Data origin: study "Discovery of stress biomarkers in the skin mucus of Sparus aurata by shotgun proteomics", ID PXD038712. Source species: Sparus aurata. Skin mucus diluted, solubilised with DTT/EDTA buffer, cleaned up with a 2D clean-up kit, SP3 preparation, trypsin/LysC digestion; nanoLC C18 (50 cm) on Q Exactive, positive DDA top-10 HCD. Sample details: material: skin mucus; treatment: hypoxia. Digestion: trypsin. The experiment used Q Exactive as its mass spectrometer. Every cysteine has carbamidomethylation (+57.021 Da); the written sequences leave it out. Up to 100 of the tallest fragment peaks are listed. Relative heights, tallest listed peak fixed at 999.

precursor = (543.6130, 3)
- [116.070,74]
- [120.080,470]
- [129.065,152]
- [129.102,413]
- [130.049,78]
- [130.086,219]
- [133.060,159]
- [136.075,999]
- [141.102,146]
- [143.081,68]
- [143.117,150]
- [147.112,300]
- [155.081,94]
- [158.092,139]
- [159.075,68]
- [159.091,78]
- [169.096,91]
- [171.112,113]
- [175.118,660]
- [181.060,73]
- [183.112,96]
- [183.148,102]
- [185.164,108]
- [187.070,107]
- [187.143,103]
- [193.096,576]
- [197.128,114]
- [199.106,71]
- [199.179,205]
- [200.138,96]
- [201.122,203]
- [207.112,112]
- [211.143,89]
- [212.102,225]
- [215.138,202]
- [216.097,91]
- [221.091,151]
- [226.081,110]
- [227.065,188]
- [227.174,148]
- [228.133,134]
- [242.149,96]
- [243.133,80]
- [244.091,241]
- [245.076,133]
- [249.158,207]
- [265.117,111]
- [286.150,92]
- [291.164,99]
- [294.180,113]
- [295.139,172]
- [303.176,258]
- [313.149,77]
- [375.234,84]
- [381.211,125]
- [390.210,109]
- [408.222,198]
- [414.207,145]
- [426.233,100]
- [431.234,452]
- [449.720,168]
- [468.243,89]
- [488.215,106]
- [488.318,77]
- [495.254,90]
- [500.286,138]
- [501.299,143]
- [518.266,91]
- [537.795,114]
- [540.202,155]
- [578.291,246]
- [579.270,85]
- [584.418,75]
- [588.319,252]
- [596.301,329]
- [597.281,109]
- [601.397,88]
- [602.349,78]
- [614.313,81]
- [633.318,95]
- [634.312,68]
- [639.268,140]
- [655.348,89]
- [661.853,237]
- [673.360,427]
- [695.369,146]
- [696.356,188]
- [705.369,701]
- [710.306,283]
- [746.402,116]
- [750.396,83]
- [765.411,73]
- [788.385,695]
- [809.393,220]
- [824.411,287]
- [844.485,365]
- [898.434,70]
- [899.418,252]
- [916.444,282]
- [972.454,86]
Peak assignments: y(1) +R (175.118); y(2) +Q (303.176); y(3) +Q (431.234); y(5) +EL (673.360); y(6) +D (788.385); y(7) +Q (916.444); b(2) +NP (212.102); b(3) +T (313.149); b(4) +L (426.233); b(6) +ST (614.313); y(1)-NH3 (158.092); y(2)-NH3 (286.150); y(3)-NH3 (414.207); y(5)-H2O (655.348); y(7)-H2O (898.434); y(7)-NH3 (899.418); y(7)-H2O^2 (449.720); b(3)-H2O (295.139); b(4)-H2O (408.222); b(5)-H2O (495.254); b(6)-H2O (596.301); b(6)-NH3 (597.281); b(7)-H2O (695.369); b(7)-NH3 (696.356); b(8)-NH3 (824.411)
Peptide call: NPTLSTVQDELQQR (secure, 99%)
Modifications: none | Formula: C67H113N21O26 | Monoisotopic mass: 1627.8166 Da | Bonds covered: 10 of 13 | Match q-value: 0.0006 | Organism: Sparus aurata